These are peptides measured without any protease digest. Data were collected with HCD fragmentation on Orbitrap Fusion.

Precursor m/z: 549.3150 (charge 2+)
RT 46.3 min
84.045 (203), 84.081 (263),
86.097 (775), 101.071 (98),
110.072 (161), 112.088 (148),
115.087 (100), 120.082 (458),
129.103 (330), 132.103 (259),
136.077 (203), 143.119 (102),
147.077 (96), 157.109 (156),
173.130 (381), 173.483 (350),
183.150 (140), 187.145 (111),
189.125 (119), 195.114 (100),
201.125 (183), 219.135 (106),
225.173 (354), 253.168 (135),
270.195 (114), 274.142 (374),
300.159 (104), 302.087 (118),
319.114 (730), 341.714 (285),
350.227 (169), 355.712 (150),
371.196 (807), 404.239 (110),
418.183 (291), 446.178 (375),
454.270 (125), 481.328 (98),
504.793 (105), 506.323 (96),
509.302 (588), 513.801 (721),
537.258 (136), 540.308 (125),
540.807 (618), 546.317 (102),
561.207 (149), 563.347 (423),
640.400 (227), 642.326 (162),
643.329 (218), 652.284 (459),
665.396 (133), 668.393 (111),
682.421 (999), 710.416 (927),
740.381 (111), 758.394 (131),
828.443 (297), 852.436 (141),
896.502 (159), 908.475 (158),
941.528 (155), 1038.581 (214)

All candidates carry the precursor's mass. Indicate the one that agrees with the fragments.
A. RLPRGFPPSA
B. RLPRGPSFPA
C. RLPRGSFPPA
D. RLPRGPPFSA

Best fit: A
Matches (b and y ions) = 6 for A, 4 for B, 4 for C and 4 for D.

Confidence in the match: 0.99
Assignments: imm L/I at 86.097, imm R-NH3 at 112.088, imm F at 120.082, b2-NH3 at 253.168, b2 at 270.195, y3 at 274.142, b6-NH3++ at 355.712, y4 at 371.196, b7-NH3++ at 404.239, b9++ at 504.793, b4-NH3 at 506.323, precursor-H2O++ at 540.308, precursor-NH3++ at 540.807, b5-NH3 at 563.347, b6-NH3 at 710.416, y8 at 828.443, y9 at 941.528